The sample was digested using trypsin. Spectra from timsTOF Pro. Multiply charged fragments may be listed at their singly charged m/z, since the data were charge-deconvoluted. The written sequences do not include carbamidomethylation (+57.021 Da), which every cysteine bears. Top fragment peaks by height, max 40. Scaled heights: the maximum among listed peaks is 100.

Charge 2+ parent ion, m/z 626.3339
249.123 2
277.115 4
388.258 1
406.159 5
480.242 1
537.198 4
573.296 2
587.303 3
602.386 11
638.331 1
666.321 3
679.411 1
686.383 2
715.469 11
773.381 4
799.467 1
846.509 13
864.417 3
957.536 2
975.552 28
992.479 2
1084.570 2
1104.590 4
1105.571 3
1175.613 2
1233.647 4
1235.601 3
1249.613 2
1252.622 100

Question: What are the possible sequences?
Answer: FEEMIK(hib)QIK
Confidence: very likely

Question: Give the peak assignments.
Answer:
a2: 249.123
b2: 277.115
y3: 388.258
b3: 406.159
b4: 537.198
y4: 602.386
y5: 715.469
y6: 846.509
b6: 864.417
y7-H2O: 957.536
y7: 975.552
b7: 992.479
y8: 1104.590
b8: 1105.571

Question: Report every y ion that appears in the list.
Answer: y3, y4, y5, y6, y7 and y8.

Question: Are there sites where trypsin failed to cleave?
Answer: None were missed.

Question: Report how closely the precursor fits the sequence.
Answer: Referenced to the computed m/z of 626.3363, the error is -3.8 ppm.